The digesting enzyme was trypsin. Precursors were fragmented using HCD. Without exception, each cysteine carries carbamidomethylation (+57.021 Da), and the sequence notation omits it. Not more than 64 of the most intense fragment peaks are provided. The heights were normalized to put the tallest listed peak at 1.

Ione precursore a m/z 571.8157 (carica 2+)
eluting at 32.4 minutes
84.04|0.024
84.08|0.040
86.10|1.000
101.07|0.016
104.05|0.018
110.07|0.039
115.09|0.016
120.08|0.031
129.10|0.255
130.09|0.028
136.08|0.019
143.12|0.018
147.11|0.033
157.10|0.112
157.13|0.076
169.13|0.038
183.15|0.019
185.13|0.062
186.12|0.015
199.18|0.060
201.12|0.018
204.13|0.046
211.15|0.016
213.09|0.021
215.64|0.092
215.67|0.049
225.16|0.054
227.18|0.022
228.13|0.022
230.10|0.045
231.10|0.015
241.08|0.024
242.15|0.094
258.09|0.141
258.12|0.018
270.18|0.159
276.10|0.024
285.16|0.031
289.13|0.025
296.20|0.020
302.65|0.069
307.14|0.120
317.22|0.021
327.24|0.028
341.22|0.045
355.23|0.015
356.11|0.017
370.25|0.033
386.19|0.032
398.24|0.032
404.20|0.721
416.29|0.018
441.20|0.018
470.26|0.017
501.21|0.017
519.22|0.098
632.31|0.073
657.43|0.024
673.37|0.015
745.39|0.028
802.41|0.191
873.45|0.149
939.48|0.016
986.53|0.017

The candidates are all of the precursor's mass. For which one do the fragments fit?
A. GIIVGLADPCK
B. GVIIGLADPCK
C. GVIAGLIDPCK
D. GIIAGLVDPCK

Chosen: C (GVIAGLIDPCK).

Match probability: 0.99
Explained peaks: 84.08 = imm(K-NH3), 86.10 = imm(L/I), 129.10 = a2, 130.09 = y1-NH3, 147.11 = y1, 157.10 = b2, 157.13 = int. IA-CO, 185.13 = int. IA, 199.18 = int. LI-CO, 213.09 = int. DP, 227.18 = int. LI, 230.10 = int. PC-CO, 242.15 = int. IAG, 258.09 = int. PC, 270.18 = b3, 289.13 = y2-H2O, 307.14 = y2, 341.22 = b4, 355.23 = int. IAGL, 370.25 = a5, 386.19 = y3-H2O, 398.24 = b5, 404.20 = y3, 501.21 = y4-H2O, 519.22 = y4, 632.31 = y5, 745.39 = y6, 802.41 = y7, 873.45 = y8, 986.53 = y9